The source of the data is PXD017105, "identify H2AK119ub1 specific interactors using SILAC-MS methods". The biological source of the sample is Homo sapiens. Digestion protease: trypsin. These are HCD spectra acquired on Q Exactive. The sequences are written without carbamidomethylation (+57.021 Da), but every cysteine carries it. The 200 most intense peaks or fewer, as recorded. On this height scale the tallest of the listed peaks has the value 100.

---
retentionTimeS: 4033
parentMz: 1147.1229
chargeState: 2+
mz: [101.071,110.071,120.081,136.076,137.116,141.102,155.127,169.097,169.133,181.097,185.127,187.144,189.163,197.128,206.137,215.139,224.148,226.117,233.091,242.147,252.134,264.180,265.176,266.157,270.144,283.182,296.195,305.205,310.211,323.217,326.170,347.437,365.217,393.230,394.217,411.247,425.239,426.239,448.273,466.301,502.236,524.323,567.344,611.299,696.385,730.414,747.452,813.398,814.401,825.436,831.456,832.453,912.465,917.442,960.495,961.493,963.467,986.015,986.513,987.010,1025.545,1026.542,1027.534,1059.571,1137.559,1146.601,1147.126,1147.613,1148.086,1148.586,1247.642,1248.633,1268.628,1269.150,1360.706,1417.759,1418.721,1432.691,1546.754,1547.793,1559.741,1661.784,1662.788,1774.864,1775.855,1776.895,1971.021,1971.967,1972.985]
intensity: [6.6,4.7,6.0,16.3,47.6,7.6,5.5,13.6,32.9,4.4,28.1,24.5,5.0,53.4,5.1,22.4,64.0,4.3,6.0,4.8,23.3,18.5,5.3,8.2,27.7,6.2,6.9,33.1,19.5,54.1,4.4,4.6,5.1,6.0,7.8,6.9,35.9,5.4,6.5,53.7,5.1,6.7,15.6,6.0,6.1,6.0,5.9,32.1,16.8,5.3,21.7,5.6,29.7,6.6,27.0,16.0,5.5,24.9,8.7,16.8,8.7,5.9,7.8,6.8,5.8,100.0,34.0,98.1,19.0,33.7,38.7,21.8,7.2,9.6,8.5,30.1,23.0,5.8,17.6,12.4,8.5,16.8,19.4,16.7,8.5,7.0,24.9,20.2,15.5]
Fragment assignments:
185.127: y1
466.301: y4
567.344: y5
730.414: y6
831.456: y7
960.495: y8
1059.571: y9
1247.642: y11
1417.759: y13
1971.021: y18
986.015: y18++
224.148: b2
323.217: b3
747.452: b7
206.137: b2-H2O
305.205: b3-H2O
1147.126: precursor++
252.134: int. TPA-H2O
270.144: int. TPA
296.195: int. VPV
310.211: int. PVL
425.239: int. PVLD
611.299: int. PVLDEG
136.076: imm Y
426.239: int. PVLD 13C
832.453: y7 13C
961.493: y8 13C
986.513: y18++ 13C
987.010: y18++ 13C2
Peptide call: SK[Label:13C(6)15N(2)]VPVLDEGLTSVETYTPAIR[Label:13C(6)15N(4)]
Confidence: 99%
Formula: C89[13C]12H167N19[15N]6O34
Error: -0.8 ppm
Matched intensity: 41%
Bonds covered: 12 of 20
Protein's organism: Homo sapiens
Order not fixed by the main ion series: S1-K2, P4-D7, G9-L10, T11-S12, P18-I20